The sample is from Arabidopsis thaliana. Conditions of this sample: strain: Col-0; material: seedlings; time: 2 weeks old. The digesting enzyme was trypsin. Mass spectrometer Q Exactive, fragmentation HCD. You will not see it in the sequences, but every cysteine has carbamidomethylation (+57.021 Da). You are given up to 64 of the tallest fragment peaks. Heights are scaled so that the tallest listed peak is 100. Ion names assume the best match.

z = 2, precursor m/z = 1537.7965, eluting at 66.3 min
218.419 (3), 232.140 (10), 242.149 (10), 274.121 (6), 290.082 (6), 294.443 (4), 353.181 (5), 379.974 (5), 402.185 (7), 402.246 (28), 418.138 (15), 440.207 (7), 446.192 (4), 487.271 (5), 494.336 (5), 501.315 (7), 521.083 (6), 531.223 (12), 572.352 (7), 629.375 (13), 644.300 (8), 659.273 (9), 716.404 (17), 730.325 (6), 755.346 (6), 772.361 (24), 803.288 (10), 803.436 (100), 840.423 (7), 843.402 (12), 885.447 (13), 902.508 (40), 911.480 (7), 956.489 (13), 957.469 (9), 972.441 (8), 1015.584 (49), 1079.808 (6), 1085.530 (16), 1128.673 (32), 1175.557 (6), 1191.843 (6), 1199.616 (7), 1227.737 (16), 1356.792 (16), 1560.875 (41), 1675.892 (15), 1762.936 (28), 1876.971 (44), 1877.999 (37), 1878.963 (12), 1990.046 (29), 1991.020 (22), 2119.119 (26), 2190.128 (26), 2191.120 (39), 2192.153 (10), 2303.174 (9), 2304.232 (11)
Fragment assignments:
232.140 y2 +GR
402.246 y4 +GL
501.315 y5 +V
572.352 y6 +A
629.375 y7 +G
716.404 y8 +S
803.436 y9 +S
902.508 y10 +V
1015.584 y11 +L
1128.673 y12 +I
1227.737 y13 +V
1356.792 y14 +E
1560.875 y16 +GF
1675.892 y17 +D
1762.936 y18 +S
1876.971 y19 +N
1990.046 y20 +L
2119.119 y21 +E
2190.128 y22 +A
242.149 b3 +LGA
644.300 b6 +LCE
772.361 b7 +Q
885.447 b8 +L
956.489 b9 +A
1085.530 b10 +E
755.346 b7-NH3
274.121 int(LC)
290.082 int(CE)
418.138 int(CEQ)
531.223 int(LCEQ)
2191.120 y22 M+1
Candidates: {"LGALCEQLAELNSDGFEVILVSSGAVGLGR": "50%", "LGAICEQLAELNSDGFEVILVSSGAVGLGR": "50%"}
The I/L forms fit the peaks equally well.